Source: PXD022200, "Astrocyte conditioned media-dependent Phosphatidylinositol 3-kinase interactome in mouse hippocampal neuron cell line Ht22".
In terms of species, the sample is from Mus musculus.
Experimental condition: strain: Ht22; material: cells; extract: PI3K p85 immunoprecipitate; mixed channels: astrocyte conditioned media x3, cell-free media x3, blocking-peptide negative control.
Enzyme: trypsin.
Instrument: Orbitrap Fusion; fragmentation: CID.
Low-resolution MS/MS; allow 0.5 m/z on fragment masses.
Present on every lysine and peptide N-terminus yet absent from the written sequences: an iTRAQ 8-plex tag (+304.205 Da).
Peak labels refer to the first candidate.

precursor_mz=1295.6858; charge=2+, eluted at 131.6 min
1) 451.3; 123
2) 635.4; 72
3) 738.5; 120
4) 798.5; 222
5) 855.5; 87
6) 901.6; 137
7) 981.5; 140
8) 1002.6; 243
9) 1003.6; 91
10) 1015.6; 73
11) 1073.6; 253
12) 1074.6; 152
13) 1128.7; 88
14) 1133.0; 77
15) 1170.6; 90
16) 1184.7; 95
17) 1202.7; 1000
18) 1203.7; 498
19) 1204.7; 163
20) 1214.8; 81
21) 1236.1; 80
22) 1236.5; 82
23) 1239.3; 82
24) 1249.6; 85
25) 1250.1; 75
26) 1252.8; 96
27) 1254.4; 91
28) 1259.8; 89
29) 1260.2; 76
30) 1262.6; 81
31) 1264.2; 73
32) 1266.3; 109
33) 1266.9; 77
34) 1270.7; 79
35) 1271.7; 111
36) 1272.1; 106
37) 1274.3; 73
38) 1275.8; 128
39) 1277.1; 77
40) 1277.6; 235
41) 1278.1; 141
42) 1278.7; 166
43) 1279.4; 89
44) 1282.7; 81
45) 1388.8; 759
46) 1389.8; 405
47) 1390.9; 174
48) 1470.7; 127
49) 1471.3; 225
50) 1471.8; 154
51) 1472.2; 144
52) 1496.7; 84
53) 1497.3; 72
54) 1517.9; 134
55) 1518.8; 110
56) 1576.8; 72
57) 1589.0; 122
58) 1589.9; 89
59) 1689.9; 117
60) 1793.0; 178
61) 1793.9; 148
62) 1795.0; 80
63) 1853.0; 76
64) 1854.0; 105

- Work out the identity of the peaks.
  451.3 [y1], 635.4 [b4], 738.5 [y4], 798.5 [b5], 855.5 [b6], 901.6 [y5], 1002.6 [b7], 1003.6 [b7 13C], 1073.6 [b8], 1074.6 [b8 13C], 1128.7 [y7], 1184.7 [b9-H2O], 1202.7 [b9], 1203.7 [b9 13C], 1388.8 [y9], 1389.8 [y9 13C], 1517.9 [y10], 1518.8 [y10 13C], 1576.8 [b12], 1589.0 [y11], 1589.9 [y11 13C], 1689.9 [b13], 1793.0 [y13], 1793.9 [y13 13C], 1853.0 [b14], 1854.0 [b14 13C]

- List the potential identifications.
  {"TATGYGFAEPYNLYSSLK": "confident, 99%"}

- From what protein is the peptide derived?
  Phosphatidylinositol 3-kinase regulatory subunit alpha (Pik3r1, P26450), residues 675 to 692.

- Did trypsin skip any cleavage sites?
  Zero.